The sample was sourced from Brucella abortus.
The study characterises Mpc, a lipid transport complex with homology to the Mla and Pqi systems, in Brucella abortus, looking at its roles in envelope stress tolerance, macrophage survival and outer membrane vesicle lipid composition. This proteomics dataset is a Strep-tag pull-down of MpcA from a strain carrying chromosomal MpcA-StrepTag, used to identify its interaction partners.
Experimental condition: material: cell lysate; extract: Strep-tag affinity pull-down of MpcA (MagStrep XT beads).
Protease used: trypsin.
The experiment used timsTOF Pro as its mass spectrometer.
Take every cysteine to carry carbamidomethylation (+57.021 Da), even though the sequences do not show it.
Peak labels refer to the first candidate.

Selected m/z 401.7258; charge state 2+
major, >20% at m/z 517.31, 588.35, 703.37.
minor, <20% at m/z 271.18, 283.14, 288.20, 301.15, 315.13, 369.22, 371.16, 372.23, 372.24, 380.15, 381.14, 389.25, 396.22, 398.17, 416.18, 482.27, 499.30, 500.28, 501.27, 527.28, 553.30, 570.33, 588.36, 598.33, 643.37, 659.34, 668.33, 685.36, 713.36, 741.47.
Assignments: 288.20 is y2 +IR, 389.25 is y3 +T, 517.31 is y4 +Q, 588.35 is y5 +A, 703.37 is y6 +D, 271.18 is y2-NH3, 372.23 is y3-NH3, 499.30 is y4-H2O, 500.28 is y4-NH3, 685.36 is y6-H2O, 283.14 is AQT-H2O internal, 301.15 is AQT internal, 315.13 is DAQ internal, 416.18 is DAQT internal
Candidate: VDAQTIR
Chance of being right: 99%
Modified residues: none; Formula: C33H59N11O12; Calculated monoisotopic mass: 801.4345 Da; Precursor error: +3.2 ppm; Backbone bonds with an ion: 5 of 6; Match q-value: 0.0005; Organism: Brucella abortus; Measured neutral mass: 801.437 Da; Stretches of unproven order: I6-R7